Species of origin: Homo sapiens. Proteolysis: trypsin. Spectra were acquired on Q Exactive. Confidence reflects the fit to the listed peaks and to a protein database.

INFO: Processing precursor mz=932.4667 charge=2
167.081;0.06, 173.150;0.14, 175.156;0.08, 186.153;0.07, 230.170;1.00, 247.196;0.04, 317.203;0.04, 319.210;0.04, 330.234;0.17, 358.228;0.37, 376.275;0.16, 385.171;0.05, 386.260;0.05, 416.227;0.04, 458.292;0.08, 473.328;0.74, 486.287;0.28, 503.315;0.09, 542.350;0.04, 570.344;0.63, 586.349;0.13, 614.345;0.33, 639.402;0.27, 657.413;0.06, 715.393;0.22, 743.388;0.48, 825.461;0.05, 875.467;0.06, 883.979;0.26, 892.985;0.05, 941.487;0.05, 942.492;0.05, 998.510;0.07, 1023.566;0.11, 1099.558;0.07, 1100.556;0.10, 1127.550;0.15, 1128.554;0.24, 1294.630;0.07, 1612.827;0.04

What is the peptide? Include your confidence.
(tmt)-QQQEPTGEPS(ph)PK(tmt), 99%

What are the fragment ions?
cleaved tag 230.17
y2 473.33
b4 743.39
b1 358.23
b3 614.35
b2 486.29
y4-H3PO4 639.40
a4 715.39
a1 330.23
y1 376.28
b8 1127.55
a3 586.35
y8-H3PO4 1023.57
a2 458.29
a8 1099.56
b7 998.51
b6 M+1 942.49
y6-H3PO4 825.46
b6 941.49
int(EPTG) 385.17
y3-H3PO4 542.35

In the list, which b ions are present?
b1, b2, b3, b4, b6, b7 and b8.

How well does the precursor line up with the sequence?
Calculated m/z 932.4663 implies an error of +0.4 ppm.